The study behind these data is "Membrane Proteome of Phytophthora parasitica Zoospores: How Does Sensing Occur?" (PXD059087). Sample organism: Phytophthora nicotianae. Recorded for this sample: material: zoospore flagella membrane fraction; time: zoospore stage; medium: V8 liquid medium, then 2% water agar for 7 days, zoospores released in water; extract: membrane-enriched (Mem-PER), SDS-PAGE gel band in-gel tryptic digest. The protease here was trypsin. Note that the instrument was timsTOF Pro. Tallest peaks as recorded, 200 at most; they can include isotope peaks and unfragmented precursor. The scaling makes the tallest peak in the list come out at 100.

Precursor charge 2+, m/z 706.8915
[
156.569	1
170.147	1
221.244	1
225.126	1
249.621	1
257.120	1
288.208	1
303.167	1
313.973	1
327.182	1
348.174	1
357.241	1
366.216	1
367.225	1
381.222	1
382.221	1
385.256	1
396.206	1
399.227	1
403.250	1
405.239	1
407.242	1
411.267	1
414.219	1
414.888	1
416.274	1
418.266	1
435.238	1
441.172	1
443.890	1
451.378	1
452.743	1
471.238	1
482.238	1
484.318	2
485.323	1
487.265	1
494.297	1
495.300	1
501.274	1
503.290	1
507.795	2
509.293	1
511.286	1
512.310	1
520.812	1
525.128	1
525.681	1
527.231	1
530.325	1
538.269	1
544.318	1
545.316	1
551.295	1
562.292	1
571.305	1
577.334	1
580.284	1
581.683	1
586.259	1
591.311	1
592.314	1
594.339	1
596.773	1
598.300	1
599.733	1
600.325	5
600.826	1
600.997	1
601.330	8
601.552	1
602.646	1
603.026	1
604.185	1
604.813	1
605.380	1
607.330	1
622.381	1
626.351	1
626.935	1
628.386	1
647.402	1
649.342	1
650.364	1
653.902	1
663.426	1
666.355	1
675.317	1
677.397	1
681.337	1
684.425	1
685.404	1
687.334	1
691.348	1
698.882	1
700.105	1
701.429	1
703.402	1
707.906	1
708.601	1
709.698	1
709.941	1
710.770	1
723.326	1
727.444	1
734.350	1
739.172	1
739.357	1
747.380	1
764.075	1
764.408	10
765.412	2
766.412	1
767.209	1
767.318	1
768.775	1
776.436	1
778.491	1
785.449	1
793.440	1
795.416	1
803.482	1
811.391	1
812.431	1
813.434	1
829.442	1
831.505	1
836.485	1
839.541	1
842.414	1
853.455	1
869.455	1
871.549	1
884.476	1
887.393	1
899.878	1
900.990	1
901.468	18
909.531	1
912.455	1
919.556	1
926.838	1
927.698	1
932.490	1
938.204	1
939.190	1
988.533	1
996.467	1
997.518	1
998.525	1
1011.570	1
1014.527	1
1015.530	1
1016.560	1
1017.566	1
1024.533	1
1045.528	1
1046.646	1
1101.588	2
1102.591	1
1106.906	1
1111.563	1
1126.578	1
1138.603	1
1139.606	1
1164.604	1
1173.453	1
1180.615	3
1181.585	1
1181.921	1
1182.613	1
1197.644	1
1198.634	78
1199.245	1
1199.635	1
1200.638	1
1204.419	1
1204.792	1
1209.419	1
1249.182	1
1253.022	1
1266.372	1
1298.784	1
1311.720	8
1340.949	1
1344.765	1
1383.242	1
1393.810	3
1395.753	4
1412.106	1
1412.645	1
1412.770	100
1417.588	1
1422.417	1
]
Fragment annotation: 544.318 [y4], 764.408 [y6 +YG], 901.468 [y7 +H], 1101.588 [y9 +SL], 551.295 [y9++], 1198.634 [y10 +P], 1311.720 [y11 +L], 399.227 [b4], 512.310 [b5 +L], 812.431 [b7 +HY], 869.455 [b8 +G], 997.518 [b9 +Q], 747.380 [y6-NH3], 1180.615 [y10-H2O], 591.311 [y10-NH3++], 494.297 [b5-H2O], 484.318 [a5], 1412.770 [p], 435.238 [internal-PSLH], 471.238 [internal-LHYG], 598.300 [internal-PSLHY], 485.323 [a5 M+1], 495.300 [b5-H2O M+1], 765.412 [y6 M+1], 766.412 [y6 M+2], 813.434 [b7 M+1], 1102.591 [y9 M+1], 1199.635 [y10 M+1], 1200.638 [y10 M+2]
Candidate: TLPSLHYGQQLR - 99%
Formula: C63H101N19O18 | Precursor error: +8.0 ppm | Backbone bonds with an ion: 9 of 11 | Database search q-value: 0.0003